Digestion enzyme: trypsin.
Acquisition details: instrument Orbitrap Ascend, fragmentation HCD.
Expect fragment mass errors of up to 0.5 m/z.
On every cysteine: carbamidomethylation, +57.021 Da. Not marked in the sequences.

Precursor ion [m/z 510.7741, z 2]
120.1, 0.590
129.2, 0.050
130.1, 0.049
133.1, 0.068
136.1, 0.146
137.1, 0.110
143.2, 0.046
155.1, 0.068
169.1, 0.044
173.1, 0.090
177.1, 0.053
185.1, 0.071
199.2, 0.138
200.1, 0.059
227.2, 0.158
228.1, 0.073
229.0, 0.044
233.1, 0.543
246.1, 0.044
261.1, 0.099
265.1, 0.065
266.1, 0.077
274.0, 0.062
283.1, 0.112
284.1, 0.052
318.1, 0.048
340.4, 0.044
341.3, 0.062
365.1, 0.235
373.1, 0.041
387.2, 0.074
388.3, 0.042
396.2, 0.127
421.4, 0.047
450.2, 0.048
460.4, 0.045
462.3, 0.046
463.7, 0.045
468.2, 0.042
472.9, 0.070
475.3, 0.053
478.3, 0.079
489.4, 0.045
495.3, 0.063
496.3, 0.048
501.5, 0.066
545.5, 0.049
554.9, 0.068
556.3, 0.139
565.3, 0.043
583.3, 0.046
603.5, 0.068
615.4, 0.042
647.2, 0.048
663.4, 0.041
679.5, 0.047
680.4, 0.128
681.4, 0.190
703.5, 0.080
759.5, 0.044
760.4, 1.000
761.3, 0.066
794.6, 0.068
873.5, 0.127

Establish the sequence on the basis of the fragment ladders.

With m/z 510.7741 and charge 2+, the precursor has a neutral mass of 1019.534 Da.

y-ion ladder, read starting at the C-terminus, from H2O plus a proton (19.018):
y(n) 155.1: +136.1 = residues left unassigned
y(n) 283.1: +128.0 = K/Q
y(n) 396.2: +113.1 = L/I
y(n) 556.3: +160.1 = C(+57.02)
y(n) 760.4: +204.1 = a mass that would fit F + G, or G + M(+15.99)
y(n) 873.5: +113.1 = L/I
Going from the last y ion to the whole peptide (MH+): 147.0 = F

Reading from the N-terminal end, the b series starts at a proton (1.007):
b2 261.1: +260.1 = a mass that would fit E + M, or F + L/I, or L/I + M(+15.99), or P + Y
b3 318.1: +57.0 = G

The complement of y 556.3 lies 147.1 from b 318.1: F

That gives FLGFCL(K/Q)(136.1 Da); these steps do not settle the rest. L is written for L/I.

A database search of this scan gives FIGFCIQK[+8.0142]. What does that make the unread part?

136.1 = K[+8.0142] (calculated 136.109)
Calculated mass 1019.535 Da; observed 1019.534 Da.

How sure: 99%
Matched peaks:
155.1 y1
283.1 y2
396.2 y3
556.3 y4
760.4 y6
873.5 y7
261.1 b2
318.1 b3
265.1 y2-H2O
233.1 a2
761.3 y6+i